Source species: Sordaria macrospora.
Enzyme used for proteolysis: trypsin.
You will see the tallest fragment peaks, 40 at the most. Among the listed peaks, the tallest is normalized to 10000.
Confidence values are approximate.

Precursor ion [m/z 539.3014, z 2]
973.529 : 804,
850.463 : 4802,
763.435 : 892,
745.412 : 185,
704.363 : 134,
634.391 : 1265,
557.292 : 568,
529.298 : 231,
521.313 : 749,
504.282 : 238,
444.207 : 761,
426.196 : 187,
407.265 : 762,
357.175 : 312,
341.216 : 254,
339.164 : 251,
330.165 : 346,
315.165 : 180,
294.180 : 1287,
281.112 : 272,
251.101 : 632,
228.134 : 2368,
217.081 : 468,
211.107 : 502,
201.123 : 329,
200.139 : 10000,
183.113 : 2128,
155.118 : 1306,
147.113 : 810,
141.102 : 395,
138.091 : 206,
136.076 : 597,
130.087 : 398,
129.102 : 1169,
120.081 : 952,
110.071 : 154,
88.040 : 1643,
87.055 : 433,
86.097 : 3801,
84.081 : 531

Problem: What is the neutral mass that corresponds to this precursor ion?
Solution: A neutral mass of 1076.588 Da follows from (m/z − 1.00728) × 2.

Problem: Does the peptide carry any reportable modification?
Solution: No, none.

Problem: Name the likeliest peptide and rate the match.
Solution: {"NLSELNLFK": "99%"}

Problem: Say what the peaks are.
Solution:
| m/z | ion |
|---|---|
| 200.14 | a2 |
| 850.46 | y7 |
| 86.10 | immonium L/I |
| 228.13 | b2 |
| 183.11 | internal LS-H2O |
| 294.18 | y2 |
| 634.39 | y5 |
| 129.10 | y1-H2O |
| 120.08 | immonium F |
| 763.44 | y6 |
| 147.11 | y1 |
| 407.27 | y3 |
| 444.21 | b4 |
| 557.29 | b5 |
| 84.08 | immonium K-NH3 |
| 211.11 | b2-NH3 |
| 217.08 | internal SE |
| 87.06 | a1 |
| 130.09 | y1-NH3 |
| 330.17 | internal LSE |
| 201.12 | internal LS |
| 357.18 | internal ELN |
| 341.22 | internal LNL |
| 339.16 | internal ELN-H2O |
| 504.28 | y4-NH3 |
| 529.30 | a5 |
| 426.20 | b4-H2O |
| 315.17 | b3 |

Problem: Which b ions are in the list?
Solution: b2, b3, b4 and b5.

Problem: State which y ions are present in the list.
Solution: y1, y2, y3, y5, y6 and y7.

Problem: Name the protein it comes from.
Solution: Amidase domain-containing protein (SMACR_07005, A0A8S8ZT19), residues 211 to 219.

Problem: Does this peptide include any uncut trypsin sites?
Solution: No.